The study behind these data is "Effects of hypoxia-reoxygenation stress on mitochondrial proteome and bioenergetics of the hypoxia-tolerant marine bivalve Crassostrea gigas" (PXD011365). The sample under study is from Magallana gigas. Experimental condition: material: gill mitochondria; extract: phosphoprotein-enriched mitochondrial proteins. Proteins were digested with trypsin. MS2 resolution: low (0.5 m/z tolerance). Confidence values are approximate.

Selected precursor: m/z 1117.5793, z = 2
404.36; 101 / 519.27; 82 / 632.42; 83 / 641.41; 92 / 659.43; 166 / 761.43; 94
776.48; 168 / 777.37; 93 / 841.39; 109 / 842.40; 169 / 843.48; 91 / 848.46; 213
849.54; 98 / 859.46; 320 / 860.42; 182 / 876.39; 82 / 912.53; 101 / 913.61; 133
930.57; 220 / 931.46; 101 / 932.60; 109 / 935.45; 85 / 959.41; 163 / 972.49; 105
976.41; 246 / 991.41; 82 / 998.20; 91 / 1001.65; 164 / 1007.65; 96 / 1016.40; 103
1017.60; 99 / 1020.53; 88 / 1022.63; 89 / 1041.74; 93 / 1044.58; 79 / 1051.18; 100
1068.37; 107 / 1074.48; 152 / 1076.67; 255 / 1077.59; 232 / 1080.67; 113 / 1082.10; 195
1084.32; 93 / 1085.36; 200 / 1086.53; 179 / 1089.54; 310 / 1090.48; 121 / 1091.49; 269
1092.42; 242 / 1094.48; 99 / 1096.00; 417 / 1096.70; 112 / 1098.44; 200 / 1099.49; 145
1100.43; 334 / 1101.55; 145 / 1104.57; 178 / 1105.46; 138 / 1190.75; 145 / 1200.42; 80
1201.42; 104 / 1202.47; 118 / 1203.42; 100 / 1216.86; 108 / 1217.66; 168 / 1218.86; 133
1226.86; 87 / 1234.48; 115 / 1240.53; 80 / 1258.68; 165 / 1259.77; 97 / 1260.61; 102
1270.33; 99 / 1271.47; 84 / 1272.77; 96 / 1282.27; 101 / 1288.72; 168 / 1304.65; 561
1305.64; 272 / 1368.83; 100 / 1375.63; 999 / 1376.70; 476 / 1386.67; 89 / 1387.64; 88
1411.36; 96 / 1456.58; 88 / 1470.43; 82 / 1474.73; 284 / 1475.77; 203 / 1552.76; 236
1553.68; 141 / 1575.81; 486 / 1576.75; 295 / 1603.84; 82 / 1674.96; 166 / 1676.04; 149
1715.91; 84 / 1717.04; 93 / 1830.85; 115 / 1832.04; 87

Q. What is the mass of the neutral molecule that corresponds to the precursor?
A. Multiplying (m/z − 1.00728) by 2 gives a neutral mass of 2233.144 Da.

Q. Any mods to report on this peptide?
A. No, nothing to report.

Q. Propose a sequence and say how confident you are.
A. {"SKNTEVTVASQLQSELDSLGK": 0.99}

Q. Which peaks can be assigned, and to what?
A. 404.36 [y4] | 519.27 [y5] | 632.42 [y6] | 761.43 [y7] | 848.46 [y8] | 976.41 [y9] | 1089.54 [y10] | 1217.66 [y11] | 1304.65 [y12] | 1375.63 [y13] | 1474.73 [y14] | 1575.81 [y15] | 1674.96 [y16] | 659.43 [b6] | 859.46 [b8] | 930.57 [b9] | 1258.68 [b12] | 1386.67 [b13] | 1715.91 [b16] | 1830.85 [b17] | 1044.58 [b20++] | 641.41 [b6-H2O] | 841.39 [b8-H2O] | 842.40 [b8-NH3] | 912.53 [b9-H2O] | 1240.53 [b12-H2O] | 843.48 [b8-NH3 M+1] | 849.54 [y8 M+1] | 860.42 [b8 M+1] | 931.46 [b9 M+1] | 1090.48 [y10 M+1] | 1259.77 [b12 M+1] | 1305.64 [y12 M+1] | 1376.70 [y13 M+1] | 1387.64 [b13 M+1] | 1475.77 [y14 M+1] | 1576.75 [y15 M+1] | 1676.04 [y16 M+1] | 1717.04 [b16 M+1] | 1832.04 [b17 M+1]

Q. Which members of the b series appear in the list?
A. b6, b8, b9, b12, b13, b16, b17 and b20.

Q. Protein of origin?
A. Alpha-aminoadipic semialdehyde synthase, mitochondrial (CGI_10022642, K1Q1Q9), residues 484 to 504.

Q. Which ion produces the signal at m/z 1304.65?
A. The ion observed at m/z 1304.65 is y12. It represents the last 12 residues (SQLQSELDSLGK), charge 1+.

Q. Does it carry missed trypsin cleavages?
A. Yes: after K2 (1 in all).